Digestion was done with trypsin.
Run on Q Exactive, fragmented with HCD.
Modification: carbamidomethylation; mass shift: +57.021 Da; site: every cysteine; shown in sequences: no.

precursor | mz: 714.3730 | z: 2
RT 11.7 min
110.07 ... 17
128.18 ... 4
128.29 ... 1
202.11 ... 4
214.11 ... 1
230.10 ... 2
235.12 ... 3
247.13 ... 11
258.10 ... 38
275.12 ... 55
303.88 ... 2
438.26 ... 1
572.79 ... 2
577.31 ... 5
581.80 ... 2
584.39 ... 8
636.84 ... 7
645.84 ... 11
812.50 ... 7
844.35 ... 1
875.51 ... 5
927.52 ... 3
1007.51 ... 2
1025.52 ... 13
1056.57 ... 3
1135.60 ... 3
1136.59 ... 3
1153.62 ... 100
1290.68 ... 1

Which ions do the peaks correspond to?
584.39 y5+, 812.50 y7+, 927.52 y8+, 1056.57 y9+, 1153.62 y10+, 577.31 y10++, 1290.68 y11+, 645.84 y11++, 275.12 b2+, 844.35 b7+, 1135.60 y10-H2O+, 1136.59 y10-NH3+, 636.84 y11-H2O++, 247.13 a2+, 235.12 int. HP, 110.07 immonium H

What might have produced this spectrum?
#1 HHPEDVEPALRK [secure]

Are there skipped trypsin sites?
The count is 1, after R11.